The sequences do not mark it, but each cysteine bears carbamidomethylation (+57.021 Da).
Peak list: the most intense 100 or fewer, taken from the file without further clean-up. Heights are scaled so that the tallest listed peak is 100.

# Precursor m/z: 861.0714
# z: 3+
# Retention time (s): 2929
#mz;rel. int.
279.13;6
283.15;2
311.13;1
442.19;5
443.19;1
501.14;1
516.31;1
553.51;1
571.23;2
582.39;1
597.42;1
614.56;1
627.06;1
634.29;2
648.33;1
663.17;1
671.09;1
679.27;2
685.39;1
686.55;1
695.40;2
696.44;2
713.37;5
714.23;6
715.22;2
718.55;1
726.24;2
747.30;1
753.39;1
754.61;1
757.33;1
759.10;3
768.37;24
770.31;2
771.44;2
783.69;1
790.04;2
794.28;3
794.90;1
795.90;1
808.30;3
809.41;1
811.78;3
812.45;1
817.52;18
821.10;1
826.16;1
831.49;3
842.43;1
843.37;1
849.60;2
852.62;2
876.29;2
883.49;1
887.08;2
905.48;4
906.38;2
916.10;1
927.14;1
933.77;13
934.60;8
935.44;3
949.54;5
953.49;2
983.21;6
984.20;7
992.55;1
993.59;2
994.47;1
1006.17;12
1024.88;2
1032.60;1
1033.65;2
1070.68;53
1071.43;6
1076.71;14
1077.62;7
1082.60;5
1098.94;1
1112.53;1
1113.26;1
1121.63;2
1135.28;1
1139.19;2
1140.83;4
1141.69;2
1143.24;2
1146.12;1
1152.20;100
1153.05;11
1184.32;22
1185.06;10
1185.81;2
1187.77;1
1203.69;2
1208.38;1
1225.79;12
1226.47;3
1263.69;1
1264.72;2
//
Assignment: KYELENEETDAEGNKFLEYFI - 99%
Modifications: none
Elemental formula: C117H169N25O41
Monoisotopic mass: 2580.1908 Da
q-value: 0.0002
Species: Rattus norvegicus
Precursor neutral mass: 2580.192 Da
Interpreted peaks:
279.13  y2 +FI
442.19  y3 +Y
571.23  y4 +E
831.49  y6 +FL
949.54  b16++
1006.17  b17++ +L
1070.68  b18++ +E
1152.20  b19++ +Y
768.37  b19+++
1225.79  b20++ +F
817.52  b20+++
443.19  y3 isotope

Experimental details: Species: Rattus norvegicus. Experimental condition: strain: Brown Norway; material: retina. Proteins were digested with trypsin. Acquisition was done on LTQ Orbitrap Velos. Fragment m/z values are accurate only to about 0.5.